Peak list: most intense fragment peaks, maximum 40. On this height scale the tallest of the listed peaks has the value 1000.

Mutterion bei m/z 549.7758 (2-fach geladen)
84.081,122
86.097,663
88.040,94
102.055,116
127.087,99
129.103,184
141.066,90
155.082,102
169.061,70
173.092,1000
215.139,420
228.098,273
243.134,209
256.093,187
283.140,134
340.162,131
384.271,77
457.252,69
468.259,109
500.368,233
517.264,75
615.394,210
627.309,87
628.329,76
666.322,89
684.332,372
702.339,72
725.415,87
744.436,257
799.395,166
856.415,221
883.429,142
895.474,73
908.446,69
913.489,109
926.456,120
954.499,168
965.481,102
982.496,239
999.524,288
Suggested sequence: IEGPGQKSEPG
Confidence: very high, 99%
Precursor error: +1.6 ppm; Intensity explained: 55%; Backbone bonds with an ion: 5 of 10; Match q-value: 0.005; Protein: Dentin sialophosphoprotein (DSPP, Q9NZW4); Species: Homo sapiens; Measured neutral mass: 1097.537 Da
Peak annotations:
* 173.092 = y2
* 517.264 = y5
* 702.339 = y7
* 799.395 = y8
* 856.415 = y9
* 243.134 = b2
* 926.456 = b9
* 155.082 = y2-H2O
* 627.309 = y6-H2O
* 684.332 = y7-H2O
* 908.446 = b9-H2O
* 215.139 = a2
* 283.140 = internal PGQ
* 340.162 = internal GPGQ
* 84.081 = imm(K-NH3)
* 86.097 = imm(L/I)
* 102.055 = imm(E)

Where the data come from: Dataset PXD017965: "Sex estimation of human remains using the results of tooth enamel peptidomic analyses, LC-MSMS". Derived from Homo sapiens. Sample conditions: material: tooth enamel (archaeological remains). The analysis was done without digesting the sample with a protease. Instrument used: Q Exactive.